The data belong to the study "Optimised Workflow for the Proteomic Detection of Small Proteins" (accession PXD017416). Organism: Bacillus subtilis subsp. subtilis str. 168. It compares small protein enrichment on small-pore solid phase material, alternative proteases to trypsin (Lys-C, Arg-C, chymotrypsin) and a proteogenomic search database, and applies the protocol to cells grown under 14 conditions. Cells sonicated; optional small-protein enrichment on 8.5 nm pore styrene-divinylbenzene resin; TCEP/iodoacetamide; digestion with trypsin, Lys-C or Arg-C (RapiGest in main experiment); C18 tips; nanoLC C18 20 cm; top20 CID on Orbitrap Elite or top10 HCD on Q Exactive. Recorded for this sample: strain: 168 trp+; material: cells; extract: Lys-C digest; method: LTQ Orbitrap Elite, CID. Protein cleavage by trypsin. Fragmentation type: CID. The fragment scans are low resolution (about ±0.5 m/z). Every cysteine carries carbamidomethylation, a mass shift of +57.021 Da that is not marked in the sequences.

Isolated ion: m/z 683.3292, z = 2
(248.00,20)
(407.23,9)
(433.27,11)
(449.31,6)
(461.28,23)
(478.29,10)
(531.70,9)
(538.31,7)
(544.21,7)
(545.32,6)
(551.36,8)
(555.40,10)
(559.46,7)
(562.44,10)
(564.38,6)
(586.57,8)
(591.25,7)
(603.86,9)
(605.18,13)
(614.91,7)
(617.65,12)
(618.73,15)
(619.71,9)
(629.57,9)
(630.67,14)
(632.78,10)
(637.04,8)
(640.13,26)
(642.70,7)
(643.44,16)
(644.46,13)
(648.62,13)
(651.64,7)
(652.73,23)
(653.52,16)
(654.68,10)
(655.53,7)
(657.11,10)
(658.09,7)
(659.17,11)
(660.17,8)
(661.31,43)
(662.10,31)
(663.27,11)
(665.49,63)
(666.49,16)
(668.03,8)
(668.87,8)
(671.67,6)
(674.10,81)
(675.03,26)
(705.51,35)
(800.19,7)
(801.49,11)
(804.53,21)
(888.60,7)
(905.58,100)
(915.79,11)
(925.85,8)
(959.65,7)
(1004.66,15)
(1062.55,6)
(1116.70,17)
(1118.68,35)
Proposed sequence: SCNVTVNLAMEK (prob. 0.99)
Calculated mass: 1364.6428 Da
Precursor mass error: +0.8 ppm
Share of listed intensity explained: 45%
Order not shown by the fragments: N7-L8, M10-K12
Peaks accounted for:
y3 407.23
y4 478.29
y6 705.51
y7 804.53
y8 905.58
y9 1004.66
y10 1118.68
y11^2 640.13
b4 461.28
b5 562.44
b6 661.31
b9 959.65
b5-H2O 544.21
b6-H2O 643.44
a4 433.27
a10 1062.55
precursor-H2O^2 674.10